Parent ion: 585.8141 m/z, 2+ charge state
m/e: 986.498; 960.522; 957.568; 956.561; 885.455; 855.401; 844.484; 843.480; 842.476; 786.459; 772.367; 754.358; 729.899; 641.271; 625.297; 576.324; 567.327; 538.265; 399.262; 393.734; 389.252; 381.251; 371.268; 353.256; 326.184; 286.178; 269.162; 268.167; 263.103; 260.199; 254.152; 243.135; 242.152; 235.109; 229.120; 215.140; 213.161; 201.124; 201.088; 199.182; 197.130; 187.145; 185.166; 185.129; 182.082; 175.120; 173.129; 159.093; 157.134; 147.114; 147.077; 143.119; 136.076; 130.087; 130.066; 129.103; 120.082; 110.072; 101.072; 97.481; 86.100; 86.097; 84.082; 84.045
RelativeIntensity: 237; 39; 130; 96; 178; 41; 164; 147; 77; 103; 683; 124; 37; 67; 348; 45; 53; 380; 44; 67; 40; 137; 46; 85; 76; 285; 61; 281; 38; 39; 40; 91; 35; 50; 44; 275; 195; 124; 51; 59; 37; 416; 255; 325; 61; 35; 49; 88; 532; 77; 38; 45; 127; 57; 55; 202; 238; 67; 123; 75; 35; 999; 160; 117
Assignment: AITIFSPDGHL, 0.99
Molecular formula: C54H83N13O16 | Theoretical neutral mass: 1169.6081 Da | Mass error: +4.8 ppm | Matched intensity: 62% | Bonds covered: 7 of 10 | Observed mass: 1169.614 Da | Termini: one end was not made by the enzyme | Stretches of unproven order: A1-I2, P7-D8, H10-L11
Peak annotations:
mz,ion
86.097,L/I immonium
110.072,H immonium
120.082,F immonium
157.134,a(2)
185.129,b(2)
187.145,int IT-CO
197.130,int IT-H2O
215.140,int IT
235.109,int FS
268.167,b(3)-H2O
269.162,y(2)
286.178,b(3)
326.184,y(3)
371.268,a(4)
381.251,b(4)-H2O
399.262,b(4)
538.265,y(5)
625.297,y(6)
754.358,y(7)-H2O
772.367,y(7)
885.455,y(8)
986.498,y(9)

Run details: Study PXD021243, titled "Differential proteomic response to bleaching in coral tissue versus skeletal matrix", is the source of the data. Sample conditions: organism: Montipora capitata; material: skeletal matrix; treatment: non-bleached. Proteolysis: trypsin. The instrument was Q Exactive, and the fragmentation method was HCD.